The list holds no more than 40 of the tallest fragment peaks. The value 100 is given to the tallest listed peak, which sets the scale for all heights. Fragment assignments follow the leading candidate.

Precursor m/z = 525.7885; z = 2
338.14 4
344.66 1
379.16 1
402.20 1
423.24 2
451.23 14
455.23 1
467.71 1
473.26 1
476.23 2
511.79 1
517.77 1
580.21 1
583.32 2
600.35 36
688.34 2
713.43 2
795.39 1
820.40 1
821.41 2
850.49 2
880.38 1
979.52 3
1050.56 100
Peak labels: y(5) = 600.35; y(6) +I = 713.43; y(7) +H = 850.49; y(8) +E = 979.52; b(3) +AEH = 338.14; b(4) +I = 451.23; y(5)-NH3 = 583.32; a(4) = 423.24; precursor = 1050.56
Peptide matches:
* AEHIPAGK(+72.02)R	85%
* none of these	15%
Monoisotopic mass: 1049.5618 Da; Matched intensity: 89%; Bonds covered: 4 of 8; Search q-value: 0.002; Source protein: PDZ and LIM domain protein 5 (Pdlim5, Q8CI51); Location: 403-411; Organism: Mus musculus; Measured neutral mass: 1049.562 Da

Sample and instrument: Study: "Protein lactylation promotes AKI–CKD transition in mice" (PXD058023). Biological source: Mus musculus. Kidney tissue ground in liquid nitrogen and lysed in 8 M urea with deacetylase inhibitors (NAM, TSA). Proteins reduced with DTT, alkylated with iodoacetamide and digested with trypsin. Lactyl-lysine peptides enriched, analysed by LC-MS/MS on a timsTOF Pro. Recorded for this sample: material: kidney. The digest was prepared with trypsin. Instrument: timsTOF Pro. The peak lists were processed by MaxQuant, which moves fragments of known charge to their 1+ m/z.